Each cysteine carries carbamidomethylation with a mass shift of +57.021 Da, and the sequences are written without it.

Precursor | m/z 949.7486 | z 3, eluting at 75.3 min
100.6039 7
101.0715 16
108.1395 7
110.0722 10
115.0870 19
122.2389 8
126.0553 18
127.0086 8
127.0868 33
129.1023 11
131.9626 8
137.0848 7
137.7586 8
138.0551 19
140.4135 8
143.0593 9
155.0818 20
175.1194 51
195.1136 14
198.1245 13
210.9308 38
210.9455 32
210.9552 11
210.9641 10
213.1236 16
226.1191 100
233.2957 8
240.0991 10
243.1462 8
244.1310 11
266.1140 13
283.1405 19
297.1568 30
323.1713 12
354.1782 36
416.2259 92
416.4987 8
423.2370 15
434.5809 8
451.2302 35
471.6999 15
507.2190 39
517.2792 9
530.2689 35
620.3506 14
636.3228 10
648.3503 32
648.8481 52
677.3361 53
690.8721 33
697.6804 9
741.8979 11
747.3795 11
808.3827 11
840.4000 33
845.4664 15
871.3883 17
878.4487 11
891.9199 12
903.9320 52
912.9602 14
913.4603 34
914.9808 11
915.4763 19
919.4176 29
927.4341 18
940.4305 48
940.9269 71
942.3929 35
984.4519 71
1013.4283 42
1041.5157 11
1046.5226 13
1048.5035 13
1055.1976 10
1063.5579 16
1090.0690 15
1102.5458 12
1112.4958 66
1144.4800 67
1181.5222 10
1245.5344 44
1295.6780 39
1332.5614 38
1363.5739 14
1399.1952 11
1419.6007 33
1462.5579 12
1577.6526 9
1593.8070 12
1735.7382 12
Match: VINHM[+15.9949]CGNAVSAGTSSTCGSYFNPGSR
Conf.: 99%
Alternatives: -
Formula: C115H179N37O42S3
Theoretical neutral mass: 2846.2170 Da
Precursor mass error: +2.4 ppm
Explained intensity: 37%
Backbone bonds with an ion: 15 of 26
Measured neutral mass: 2846.224 Da
Fragment annotation: y4 at 416.2259 | y9 at 984.4519 | y10 at 1144.4800 | b10 at 1112.4958 | y6 at 677.3361 | y1 at 175.1194 | y11 at 1245.5344 | b9 at 1013.4283 | b9++ at 507.2190 | y12 at 1332.5614 | b8 at 942.3929 | y5 at 530.2689 | y7 at 840.4000 | y13 at 1419.6007 | y8 at 927.4341 | b8++ at 471.6999 | b10-CH4SO at 1048.5035 | y17 at 1735.7382 | b11-H2O at 1181.5222 | imm(H) at 110.0722 | y15 at 1577.6526

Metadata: Source organism: Homo sapiens. Sample conditions: material: stimulated saliva; extract: LysC and trypsin digest; method: nano-LC C18 reversed phase, Q Exactive HF, top12 DDA HCD. The experiment used HCD for fragmentation.